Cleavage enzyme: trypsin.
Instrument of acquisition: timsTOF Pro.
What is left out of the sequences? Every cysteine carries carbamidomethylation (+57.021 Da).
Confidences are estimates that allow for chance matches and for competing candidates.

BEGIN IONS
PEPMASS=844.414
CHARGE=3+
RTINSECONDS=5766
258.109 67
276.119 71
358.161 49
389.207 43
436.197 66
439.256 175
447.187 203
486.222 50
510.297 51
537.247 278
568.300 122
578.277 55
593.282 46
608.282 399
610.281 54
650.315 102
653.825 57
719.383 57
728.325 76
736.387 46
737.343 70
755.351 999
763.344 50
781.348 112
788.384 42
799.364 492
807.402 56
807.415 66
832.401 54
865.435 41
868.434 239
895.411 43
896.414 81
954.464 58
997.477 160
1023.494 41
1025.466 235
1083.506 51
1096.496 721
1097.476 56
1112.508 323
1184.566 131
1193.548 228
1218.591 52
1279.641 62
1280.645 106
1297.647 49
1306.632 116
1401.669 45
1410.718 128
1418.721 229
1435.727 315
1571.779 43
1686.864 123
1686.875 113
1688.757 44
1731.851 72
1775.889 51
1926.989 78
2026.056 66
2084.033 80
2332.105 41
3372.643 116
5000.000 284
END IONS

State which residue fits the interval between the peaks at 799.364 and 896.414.
The spacing of 97.050 matches proline (P), whose residue mass is 97.053.

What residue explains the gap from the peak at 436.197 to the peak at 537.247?
Peak-to-peak difference 101.050; matches threonine (T), residue mass 101.048.

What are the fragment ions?
755.351: y6
1096.496: b11
799.364: b8
608.282: y5
1112.508: y9
1435.727: y12
537.247: y4
868.434: y7
1025.466: b10
1193.548: b12
447.187: b4
439.256: PLID internal
997.477: y8
568.300: PLIDE internal
1306.632: b13
781.348: b8-H2O
896.414: b9
728.325: b7
737.343: y6-H2O
436.197: y3
358.161: IDE internal

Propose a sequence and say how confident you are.
SPFDPPSAPEAPLIDEIFATTCR (very strong)